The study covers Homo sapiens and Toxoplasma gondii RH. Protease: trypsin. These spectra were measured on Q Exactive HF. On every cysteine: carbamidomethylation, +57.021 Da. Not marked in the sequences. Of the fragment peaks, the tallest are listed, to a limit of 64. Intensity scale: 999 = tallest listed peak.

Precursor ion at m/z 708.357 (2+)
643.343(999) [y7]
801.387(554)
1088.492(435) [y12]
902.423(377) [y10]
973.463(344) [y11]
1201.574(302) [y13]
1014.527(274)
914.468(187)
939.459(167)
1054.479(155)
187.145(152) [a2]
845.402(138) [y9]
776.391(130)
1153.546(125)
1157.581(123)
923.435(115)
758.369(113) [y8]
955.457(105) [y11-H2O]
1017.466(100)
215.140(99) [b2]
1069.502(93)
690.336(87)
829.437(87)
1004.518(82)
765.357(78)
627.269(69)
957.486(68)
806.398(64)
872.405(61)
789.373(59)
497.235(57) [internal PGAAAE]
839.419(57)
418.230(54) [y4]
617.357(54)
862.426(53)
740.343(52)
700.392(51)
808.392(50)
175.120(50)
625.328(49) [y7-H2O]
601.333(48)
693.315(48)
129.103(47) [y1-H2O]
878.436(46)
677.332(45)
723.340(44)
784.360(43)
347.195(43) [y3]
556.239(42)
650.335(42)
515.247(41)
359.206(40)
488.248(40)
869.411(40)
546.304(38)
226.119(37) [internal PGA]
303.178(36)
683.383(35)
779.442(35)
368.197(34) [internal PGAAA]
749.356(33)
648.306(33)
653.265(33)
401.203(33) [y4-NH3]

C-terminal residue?
That is lysine (K).

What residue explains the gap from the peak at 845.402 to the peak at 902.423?
The distance between the peaks is 57.021, which fits the residue mass of glycine (G), 57.021.

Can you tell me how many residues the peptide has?
The peptide has 15 residues.

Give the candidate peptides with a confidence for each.
TLLDAGSDPGAAAEK, almost certain, 99%

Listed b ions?
b2.

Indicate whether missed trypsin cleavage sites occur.
Zero.

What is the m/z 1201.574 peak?
The ion at m/z 1201.574 is y13, corresponding to the last 13 residues (LDAGSDPGAAAEK), charge 1+.

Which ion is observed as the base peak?
What appears at m/z 643.343 is y7, namely the last 7 residues (PGAAAEK), charge 1+.